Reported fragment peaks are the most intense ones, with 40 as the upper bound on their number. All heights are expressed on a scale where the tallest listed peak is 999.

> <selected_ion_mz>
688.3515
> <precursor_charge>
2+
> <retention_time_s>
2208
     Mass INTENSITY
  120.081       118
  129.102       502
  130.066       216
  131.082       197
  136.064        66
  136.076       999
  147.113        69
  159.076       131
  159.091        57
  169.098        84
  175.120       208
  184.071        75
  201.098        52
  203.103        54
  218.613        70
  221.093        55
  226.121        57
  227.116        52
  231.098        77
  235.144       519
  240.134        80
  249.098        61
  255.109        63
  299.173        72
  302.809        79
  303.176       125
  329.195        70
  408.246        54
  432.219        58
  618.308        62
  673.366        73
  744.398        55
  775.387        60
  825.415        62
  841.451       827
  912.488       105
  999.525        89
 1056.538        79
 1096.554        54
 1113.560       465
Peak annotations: 175.120 y1, 303.176 y3, 432.219 y4, 673.366 y6, 744.398 y7, 841.451 y8, 912.488 y9, 999.525 y10, 1056.538 y11, 1113.560 y12, 235.144 a2, 131.082 internal-SA-CO, 159.076 internal-SA, 169.098 internal-AP, 221.093 internal-YG, 240.134 internal-APA, 136.076 immonium Y
Possible sequences:
- VYGGSAPALQEGAR	99%
Modified residues: none; Formula: C59H94N18O20; Calculated monoisotopic mass: 1374.6892 Da; Precursor mass error: -0.5 ppm; Residues the ladder does not order: V1-Y2, L9-Q10, G12-A13

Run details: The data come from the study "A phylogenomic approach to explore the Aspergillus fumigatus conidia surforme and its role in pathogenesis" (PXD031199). Sample conditions: material: conidial surface peptides (trypsin shaving); medium: potato dextrose agar. The proteins had been digested by trypsin. The spectra were recorded on Q Exactive HF.